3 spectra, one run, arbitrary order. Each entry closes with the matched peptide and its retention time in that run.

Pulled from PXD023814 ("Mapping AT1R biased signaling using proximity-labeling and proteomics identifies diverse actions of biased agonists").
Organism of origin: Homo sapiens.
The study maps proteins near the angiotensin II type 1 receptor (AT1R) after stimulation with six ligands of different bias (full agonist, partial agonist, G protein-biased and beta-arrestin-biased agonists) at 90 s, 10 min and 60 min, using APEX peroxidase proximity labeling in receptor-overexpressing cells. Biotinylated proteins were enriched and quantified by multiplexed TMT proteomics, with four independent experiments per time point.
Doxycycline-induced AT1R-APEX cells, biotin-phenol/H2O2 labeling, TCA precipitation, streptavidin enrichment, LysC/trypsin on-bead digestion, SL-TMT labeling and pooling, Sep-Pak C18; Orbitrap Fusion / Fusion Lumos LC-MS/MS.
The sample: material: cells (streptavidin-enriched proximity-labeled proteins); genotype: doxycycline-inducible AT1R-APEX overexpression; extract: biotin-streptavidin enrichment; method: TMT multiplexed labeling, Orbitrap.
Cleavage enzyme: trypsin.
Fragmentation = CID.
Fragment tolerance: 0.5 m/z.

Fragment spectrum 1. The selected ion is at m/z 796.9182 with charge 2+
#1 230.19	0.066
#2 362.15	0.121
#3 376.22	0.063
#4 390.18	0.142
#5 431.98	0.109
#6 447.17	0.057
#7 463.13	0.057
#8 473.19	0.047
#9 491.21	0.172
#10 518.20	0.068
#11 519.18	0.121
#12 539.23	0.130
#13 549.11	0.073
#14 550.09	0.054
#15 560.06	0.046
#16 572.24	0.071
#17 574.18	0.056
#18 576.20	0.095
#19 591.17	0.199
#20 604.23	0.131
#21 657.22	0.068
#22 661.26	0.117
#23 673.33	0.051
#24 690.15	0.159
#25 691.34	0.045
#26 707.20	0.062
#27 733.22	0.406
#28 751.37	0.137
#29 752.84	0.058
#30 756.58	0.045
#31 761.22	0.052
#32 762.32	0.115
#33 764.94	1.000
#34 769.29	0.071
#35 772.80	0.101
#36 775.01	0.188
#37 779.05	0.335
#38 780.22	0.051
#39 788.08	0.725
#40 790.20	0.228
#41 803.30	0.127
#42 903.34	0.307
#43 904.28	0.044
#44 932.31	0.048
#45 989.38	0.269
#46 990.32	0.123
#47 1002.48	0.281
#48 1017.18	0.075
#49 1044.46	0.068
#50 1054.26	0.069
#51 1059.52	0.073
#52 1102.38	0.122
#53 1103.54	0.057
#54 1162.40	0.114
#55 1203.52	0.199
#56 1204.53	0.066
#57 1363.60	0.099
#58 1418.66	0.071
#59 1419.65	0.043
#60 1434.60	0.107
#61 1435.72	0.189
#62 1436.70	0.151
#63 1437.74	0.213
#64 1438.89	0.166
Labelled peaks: y4 at 447.17, y6 at 591.17, y7 at 690.15, y8 at 803.30, y9 at 932.31, y10 at 989.38, y11 at 1102.38, y12 at 1203.52, b1 at 390.18, b2 at 491.21, b3 at 604.23, b4 at 661.26, b5 at 790.20, b6 at 903.34, b7 at 1002.48, b8 at 1059.52, b12 at 1418.66, y6-NH3 at 574.18, y7-NH3 at 673.33, b2-H2O at 473.19, a1 at 362.15, a2 at 463.13, a3 at 576.20, a5 at 762.32, p-H2O^2+ at 788.08, y7 isotope at 691.34, b6 isotope at 904.28, y10 isotope at 990.32, y11 isotope at 1103.54, y12 isotope at 1204.53, b12 isotope at 1419.65
Putative peptide: [TMT6plex]-C[Carbamidomethyl]TLGEIVGSQGSR (high, 99%)
Eluted at 31.7 min

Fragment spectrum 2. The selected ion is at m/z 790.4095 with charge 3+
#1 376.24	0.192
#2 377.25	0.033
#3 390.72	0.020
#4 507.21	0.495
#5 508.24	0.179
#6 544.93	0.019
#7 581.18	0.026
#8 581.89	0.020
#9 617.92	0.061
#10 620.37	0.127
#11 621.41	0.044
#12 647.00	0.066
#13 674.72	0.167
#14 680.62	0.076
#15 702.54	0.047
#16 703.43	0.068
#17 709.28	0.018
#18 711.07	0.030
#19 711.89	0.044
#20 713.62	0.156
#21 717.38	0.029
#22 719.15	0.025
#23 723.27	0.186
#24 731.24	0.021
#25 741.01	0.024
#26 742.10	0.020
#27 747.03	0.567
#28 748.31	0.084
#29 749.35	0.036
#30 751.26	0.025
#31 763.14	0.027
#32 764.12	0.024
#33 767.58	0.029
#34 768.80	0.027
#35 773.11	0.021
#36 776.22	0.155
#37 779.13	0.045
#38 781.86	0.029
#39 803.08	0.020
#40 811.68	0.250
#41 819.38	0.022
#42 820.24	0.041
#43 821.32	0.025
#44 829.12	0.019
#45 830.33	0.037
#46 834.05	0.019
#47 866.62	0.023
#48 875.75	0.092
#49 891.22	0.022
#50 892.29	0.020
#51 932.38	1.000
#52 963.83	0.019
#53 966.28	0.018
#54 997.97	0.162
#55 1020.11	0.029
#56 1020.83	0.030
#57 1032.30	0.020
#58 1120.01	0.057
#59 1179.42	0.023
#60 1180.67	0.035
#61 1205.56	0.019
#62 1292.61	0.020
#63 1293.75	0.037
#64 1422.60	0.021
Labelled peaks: y1 at 376.24, y2 at 507.21, y3 at 620.37, y4 at 748.31, y5 at 819.38, b5 at 719.15, b9 at 1179.42, b10 at 1292.61, b10^2+ at 647.00, b12^2+ at 776.22, b13^2+ at 811.68, b14^2+ at 875.75, b15^2+ at 932.38, b16^2+ at 997.97, y1 isotope at 377.25, y2 isotope at 508.24, y3 isotope at 621.41, y4 isotope at 749.35
Putative peptide: [TMT6plex]-PGTM[Oxidation]SPESFLEEAQIMK[TMT6plex] (fairly high, 95%)
Eluted at 73.6 min

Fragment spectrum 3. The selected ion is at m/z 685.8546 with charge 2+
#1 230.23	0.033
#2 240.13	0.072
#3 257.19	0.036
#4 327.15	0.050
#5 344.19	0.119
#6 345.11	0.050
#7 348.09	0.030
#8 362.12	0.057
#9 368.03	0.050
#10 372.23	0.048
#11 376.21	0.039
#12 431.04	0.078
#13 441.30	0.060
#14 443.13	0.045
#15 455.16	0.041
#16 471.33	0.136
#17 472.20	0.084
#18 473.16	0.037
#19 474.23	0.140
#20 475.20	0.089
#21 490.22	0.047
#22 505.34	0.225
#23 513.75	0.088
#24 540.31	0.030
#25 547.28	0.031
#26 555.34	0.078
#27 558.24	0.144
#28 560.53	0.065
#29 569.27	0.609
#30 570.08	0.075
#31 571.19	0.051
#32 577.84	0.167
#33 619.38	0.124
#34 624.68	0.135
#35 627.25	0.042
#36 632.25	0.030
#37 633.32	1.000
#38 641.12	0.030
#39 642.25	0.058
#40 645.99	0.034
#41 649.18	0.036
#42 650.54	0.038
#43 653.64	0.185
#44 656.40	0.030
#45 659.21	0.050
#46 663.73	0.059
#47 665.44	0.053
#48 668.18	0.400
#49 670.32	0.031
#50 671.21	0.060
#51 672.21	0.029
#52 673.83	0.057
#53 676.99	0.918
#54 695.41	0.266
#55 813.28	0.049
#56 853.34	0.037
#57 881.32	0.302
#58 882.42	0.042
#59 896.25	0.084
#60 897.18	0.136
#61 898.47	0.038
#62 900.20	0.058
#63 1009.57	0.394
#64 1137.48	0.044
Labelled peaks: y3 at 362.12, y4 at 490.22, y6 at 813.28, b2 at 372.23, b3 at 471.33, b4 at 558.24, b5 at 695.41, b6 at 881.32, b7 at 1009.57, b7^2+ at 505.34, b8 at 1137.48, b8^2+ at 569.27, b9^2+ at 633.32, y5-NH3 at 659.21, b4-H2O at 540.31, a2 or y3-H2O at 344.19, p-H2O^2+ at 676.99
Putative peptide: [TMT6plex]-AAVSHWQQQS (high, 99%)
Eluted at 13.7 min